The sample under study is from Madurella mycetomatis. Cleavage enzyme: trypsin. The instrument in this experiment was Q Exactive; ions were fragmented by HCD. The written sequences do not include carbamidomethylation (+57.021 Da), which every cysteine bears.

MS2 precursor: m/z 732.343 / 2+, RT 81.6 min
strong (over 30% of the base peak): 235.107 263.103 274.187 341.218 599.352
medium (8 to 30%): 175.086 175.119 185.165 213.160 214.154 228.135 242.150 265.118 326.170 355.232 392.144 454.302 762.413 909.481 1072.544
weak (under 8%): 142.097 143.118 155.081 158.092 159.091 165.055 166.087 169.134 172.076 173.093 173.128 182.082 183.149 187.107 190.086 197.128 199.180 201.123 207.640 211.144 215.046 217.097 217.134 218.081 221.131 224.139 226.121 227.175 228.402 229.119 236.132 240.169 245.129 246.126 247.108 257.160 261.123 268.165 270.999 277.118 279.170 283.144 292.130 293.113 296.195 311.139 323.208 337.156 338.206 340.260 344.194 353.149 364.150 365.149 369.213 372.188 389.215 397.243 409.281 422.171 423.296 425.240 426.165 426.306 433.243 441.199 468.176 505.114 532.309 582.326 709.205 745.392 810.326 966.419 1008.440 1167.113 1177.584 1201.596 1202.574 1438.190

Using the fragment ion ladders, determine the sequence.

Taking the precursor at m/z 732.343 with its charge of 2+, we get a neutral mass of 1462.671 Da.

Reading from the C-terminal end, the y series starts at water plus a proton (19.018):
y1 175.119: +156.101 = R
y2 274.187: +99.068 = V
y3 389.215: +115.028 = D
y5 599.352: +210.137 = a gap that could be L/I + P
y6 762.413: +163.061 = Y
y7 909.481: +147.068 = F
y8 1072.544: +163.063 = Y
y9 1201.596: +129.052 = E
Final y -> MH+: 262.08 = a gap that could be D + F, or M + M

b ladder, read from the N-terminal end, beginning with a proton (1.007):
b2 263.103: +262.096 = a gap that could be D + F, or M + M
b3 392.144: +129.041 = E

What the steps support is <gap 262.096>EYFY<gap 210.137>DVR; they leave the rest open.

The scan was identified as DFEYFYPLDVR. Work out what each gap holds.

DF weighs 262.095, for the gap of 262.096.
PL weighs 210.137, for the gap of 210.137.
The peptide's calculated mass is 1462.677 Da.

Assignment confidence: 0.99
Peak labels: 175.12 (y1); 274.19 (y2); 389.22 (y3); 599.35 (y5); 762.41 (y6); 909.48 (y7); 1072.54 (y8); 1201.60 (y9); 263.10 (b2); 392.14 (b3); 158.09 (y1-17); 257.16 (y2-17); 372.19 (y3-17); 582.33 (y5-17); 745.39 (y6-17); 235.11 (a2); 364.15 (a3); 183.15 (int(PL-28)); 201.12 (int(LD-28)); 211.14 (int(PL)); 229.12 (int(LD)); 261.12 (int(YP)); 265.12 (int(EY-28)); 277.12 (int(FE)); 283.14 (int(YF-28)); 293.11 (int(EY)); 311.14 (int(YF)); 326.17 (int(PLD)); 425.24 (int(PLDV))